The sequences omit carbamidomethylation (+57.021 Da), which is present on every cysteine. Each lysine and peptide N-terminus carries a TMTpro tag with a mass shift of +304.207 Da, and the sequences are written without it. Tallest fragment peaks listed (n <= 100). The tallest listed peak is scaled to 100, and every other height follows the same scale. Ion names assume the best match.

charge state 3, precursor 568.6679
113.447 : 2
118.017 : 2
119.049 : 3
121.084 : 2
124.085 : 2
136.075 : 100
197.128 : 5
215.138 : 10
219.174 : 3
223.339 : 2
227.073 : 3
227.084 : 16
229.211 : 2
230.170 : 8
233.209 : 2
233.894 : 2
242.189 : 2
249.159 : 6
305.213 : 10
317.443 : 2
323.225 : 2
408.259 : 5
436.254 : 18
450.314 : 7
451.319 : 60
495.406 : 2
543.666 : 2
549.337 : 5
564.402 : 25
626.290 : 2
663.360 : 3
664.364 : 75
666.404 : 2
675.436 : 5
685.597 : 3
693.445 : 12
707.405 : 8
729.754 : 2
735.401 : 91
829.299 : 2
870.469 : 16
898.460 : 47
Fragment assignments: y1 (451.32) | y2 (564.40) | y3 (693.45) | b1 (436.25) | b2 (549.34) | b3 (664.36) | b4 (735.40) | b5 (898.46) | y3-18 (675.44) | a1 (408.26) | a4 (707.41) | a5 (870.47) | imm. Y (136.08) | intact tag (305.21)
Interpretation: MIDAYIELK 0.50; MLDAYIELK 0.50

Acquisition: Digestion protease: trypsin. Analysis was carried out on Orbitrap Exploris 480. Peaks come from MaxQuant's processed lists, in which most multiply charged fragments are given as 1+.